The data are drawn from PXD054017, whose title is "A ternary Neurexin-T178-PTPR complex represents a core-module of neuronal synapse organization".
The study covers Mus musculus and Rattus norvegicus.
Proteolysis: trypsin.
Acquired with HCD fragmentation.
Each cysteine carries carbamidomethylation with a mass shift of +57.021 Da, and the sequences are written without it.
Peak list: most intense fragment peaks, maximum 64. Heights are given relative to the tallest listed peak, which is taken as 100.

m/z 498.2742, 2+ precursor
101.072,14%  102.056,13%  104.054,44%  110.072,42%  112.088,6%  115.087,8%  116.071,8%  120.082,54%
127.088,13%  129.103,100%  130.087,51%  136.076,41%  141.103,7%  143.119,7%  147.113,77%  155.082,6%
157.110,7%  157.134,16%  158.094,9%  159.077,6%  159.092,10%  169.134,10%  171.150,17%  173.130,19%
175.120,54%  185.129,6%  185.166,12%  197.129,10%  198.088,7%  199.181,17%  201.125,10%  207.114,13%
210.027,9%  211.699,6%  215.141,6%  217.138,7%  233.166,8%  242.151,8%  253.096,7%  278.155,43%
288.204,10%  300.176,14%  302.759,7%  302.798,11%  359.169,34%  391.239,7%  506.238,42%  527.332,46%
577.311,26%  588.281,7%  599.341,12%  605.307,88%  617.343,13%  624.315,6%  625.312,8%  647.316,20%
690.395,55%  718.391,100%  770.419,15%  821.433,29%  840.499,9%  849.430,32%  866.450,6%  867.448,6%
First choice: RSDFVLMK
Reliability: almost certain
Calculated mass: 994.5270 Da
Precursor mass error: +6.9 ppm
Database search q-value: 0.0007
Observed mass: 994.534 Da
Order taken from the database: R1-D3
Ion assignments: 104.054: immonium M, 112.088: immonium R-NH3, 120.082: immonium F, 129.103: y1-H2O, 130.087: y1-NH3, 147.113: y1, 278.155: y2, 359.169: b3, 391.239: y3, 506.238: b4, 577.311: a5, 588.281: b5-NH3, 605.307: b5, 690.395: a6, 718.391: b6, 821.433: y7-H2O, 849.430: b7